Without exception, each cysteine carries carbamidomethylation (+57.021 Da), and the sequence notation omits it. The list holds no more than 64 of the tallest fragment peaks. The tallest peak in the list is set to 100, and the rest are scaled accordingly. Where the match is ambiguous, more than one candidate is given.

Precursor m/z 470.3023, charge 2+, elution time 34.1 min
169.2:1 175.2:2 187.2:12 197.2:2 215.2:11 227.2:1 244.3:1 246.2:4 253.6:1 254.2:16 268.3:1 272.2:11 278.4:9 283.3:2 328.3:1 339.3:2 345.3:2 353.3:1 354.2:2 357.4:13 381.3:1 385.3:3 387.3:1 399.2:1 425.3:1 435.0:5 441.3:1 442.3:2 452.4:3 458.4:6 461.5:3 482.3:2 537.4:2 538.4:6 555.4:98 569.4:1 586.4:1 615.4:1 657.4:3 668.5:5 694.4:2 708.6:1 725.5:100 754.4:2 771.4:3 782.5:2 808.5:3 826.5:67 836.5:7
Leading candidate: GLLTGLLPR, likely, 70%; alternatively another sequence or form, long shot, 30%
Fragment annotation: 175.2 y1 | 254.2 y2-18 | 272.2 y2 | 278.4 y5(2+) | 357.4 a4 | 461.5 prec-18(2+) | 555.4 y5 | 668.5 b7

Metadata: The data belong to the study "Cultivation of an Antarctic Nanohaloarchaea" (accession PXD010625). Sample conditions: run type: fraction series; organism: Candidatus Nanohaloarchaeum antarcticus with Halorubrum lacusprofundi (enrichment co-culture); material: cells (whole cell protein extract); extract: SDS-PAGE gel slice, in-gel trypsin digest; fraction: gel slice below 52 kDa. Cleavage enzyme: trypsin. The peptides were measured on Orbitrap Fusion Lumos. Fragments were measured at unit resolution, so match them within 0.5 m/z.